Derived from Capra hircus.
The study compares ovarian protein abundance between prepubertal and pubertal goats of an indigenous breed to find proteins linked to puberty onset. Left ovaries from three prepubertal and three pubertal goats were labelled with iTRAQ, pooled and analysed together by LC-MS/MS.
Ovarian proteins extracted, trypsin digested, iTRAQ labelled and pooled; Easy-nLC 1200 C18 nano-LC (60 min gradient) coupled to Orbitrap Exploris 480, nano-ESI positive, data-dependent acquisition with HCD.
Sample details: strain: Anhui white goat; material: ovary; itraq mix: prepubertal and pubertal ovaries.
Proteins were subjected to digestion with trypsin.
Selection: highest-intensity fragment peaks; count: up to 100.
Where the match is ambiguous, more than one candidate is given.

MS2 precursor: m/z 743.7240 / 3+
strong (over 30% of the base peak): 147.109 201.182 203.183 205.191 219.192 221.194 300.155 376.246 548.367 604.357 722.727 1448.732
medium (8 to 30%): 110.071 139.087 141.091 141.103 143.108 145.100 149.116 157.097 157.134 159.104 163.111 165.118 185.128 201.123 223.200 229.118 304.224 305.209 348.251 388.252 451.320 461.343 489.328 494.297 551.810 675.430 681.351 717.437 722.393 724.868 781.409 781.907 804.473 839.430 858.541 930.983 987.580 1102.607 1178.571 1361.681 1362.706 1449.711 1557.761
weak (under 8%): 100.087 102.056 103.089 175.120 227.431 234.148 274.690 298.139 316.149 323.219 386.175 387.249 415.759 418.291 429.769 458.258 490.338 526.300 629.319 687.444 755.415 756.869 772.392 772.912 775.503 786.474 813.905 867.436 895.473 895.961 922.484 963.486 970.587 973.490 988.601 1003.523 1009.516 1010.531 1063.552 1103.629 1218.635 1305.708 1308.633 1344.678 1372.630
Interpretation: (itraq8)-ALDISGSDDEM(ox)ARPK(itraq8)
Confidence in the match: very high, 99%
Lower-ranked matches: none in contention
PTMs: an iTRAQ 8-plex tag on the N-terminus, oxidation on M11 and an iTRAQ 8-plex tag on K15; Elemental formula: C79[13C]14H157N25[15N]2O33S; Monoisotopic mass: 2228.1568 Da; Intensity explained: 37%; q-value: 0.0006; Neutral mass: 2228.150 Da; Order not fixed by the main ion series: G6-D8, E10-M11, A12-R13
Annotation: 102.056 = E immonium, 274.690 = y2²⁺, 298.139 = internal-DIS-H2O, 305.209 = tag ion, 316.149 = internal-DIS, 348.251 = a1, 376.246 = b1, 388.252 = y4²⁺, 451.320 = y1, 461.343 = a2, 489.328 = b2, 494.297 = y6-CH4SO²⁺, 526.300 = y6²⁺, 548.367 = y2, 604.357 = b3, 687.444 = y3-NH3, 717.437 = b4, 722.393 = parent-CH4SO³⁺, 722.727 = parent-CH4SO³⁺ isotope, 756.869 = y11²⁺, 775.503 = y4, 786.474 = b5-H2O, 804.473 = b5, 858.541 = y5-CH4SO, 987.580 = y6-CH4SO, 1063.552 = b8, 1102.607 = y7-CH4SO, 1178.571 = b9, 1361.681 = y10-CH4SO